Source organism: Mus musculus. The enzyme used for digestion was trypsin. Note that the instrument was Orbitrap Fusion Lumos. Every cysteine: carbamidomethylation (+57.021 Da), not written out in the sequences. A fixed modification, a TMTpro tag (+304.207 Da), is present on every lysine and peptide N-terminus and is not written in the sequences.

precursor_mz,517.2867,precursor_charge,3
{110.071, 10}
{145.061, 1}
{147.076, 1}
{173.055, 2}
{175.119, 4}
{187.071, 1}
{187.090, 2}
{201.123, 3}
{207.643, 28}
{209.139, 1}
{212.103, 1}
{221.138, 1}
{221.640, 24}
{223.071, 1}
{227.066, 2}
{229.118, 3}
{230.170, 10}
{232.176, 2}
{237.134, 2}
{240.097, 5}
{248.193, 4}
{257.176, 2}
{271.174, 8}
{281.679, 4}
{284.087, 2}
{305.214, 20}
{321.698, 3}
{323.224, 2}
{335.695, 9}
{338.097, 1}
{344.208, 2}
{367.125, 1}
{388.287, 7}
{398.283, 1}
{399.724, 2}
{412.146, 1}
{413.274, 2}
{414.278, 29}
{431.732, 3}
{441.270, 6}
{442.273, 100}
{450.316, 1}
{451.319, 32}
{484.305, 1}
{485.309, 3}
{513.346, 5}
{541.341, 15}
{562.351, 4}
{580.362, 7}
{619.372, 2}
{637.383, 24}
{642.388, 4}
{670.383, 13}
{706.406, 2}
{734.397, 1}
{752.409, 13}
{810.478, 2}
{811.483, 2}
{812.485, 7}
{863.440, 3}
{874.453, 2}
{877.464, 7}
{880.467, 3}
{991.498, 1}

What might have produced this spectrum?
HVEQN[Deamidated]GEK
Estimated confidence: 99%

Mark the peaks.
y1 = 451.32, y2 = 580.36, y3 = 637.38, y4 = 752.41, y5 = 880.47, b1 = 442.27, b1^2+ = 221.64, b2 = 541.34, b2^2+ = 271.17, b3 = 670.38, b3^2+ = 335.70, b4^2+ = 399.72, y2-H2O = 562.35, y2-H2O^2+ = 281.68, y3-H2O = 619.37, y4-H2O = 734.40, y5-NH3 = 863.44, y5-H2O^2+ = 431.73, y6-H2O = 991.50, a1 = 414.28, a2 = 513.35, a3 = 642.39, N[Deamidated]G-CO internal = 145.06, N[Deamidated]G internal = 173.06, GE internal = 187.07, VE-CO internal = 201.12, VE internal = 229.12, imm. H = 110.07, cleaved tag = 305.21

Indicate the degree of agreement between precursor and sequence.
Referenced to the computed m/z of 517.2870, the error is -0.7 ppm.

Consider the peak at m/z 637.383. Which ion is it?
The peak at m/z 637.383 is y3: the last 3 residues (GEK), charge 1+.

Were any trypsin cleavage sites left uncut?
No site was missed.